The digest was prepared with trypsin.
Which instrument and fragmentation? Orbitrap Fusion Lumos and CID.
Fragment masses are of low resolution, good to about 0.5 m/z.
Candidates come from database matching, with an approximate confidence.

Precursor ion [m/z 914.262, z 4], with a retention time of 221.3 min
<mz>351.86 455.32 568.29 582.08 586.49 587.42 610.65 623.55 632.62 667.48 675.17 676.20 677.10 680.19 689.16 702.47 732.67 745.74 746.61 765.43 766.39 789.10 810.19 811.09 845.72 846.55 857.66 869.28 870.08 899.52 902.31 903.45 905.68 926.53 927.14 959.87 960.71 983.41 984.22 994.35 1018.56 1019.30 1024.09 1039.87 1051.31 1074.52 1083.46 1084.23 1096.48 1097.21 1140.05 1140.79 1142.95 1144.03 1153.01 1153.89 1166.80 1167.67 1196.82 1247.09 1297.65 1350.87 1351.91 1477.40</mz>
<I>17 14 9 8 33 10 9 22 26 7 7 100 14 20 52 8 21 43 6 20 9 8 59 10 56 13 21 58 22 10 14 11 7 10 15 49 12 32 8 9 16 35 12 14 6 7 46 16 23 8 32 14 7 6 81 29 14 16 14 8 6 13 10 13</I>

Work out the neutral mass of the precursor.
The calculation (m/z − 1.00728) × 4 returns 3653.019 Da.

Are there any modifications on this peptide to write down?
Yes. To be listed: a TMT 6/10/11-plex tag on the N-terminus, a TMT 6/10/11-plex tag on K1, carbamidomethylation on C16 and a TMT 6/10/11-plex tag on K26.

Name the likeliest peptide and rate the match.
1) [+229.1629]-K[+229.1629]DGSASGTTLLEALDC[+57.0215]ILPPTRPTDK[+229.1629]PL	99%

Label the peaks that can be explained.
351.86  b2^2+
582.08  b8^2+
586.49  y3
632.62  b9^2+
676.20  y10^2+
689.16  b10^2+
702.47  b2
732.67  y11^2+
745.74  b11^2+
789.10  y12^2+
810.19  b12^2+
845.72  b13^2+
869.28  y13^2+
899.52  y6
902.31  b14^2+
926.53  y14^2+
959.87  b15^2+
983.41  y15^2+
1018.56  y16^2+
1039.87  b16^2+
1083.46  y17^2+
1096.48  b17^2+
1140.05  y18^2+
1142.95  b26^3+
1153.01  b18^2+
1247.09  y20^2+
1297.65  y21^2+
1350.87  y10
1351.91  y10 isotope

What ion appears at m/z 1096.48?
Identity of m/z 1096.48: b17^2+ - the first 17 residues (KDGSASGTTLLEALDCI), charge 2+.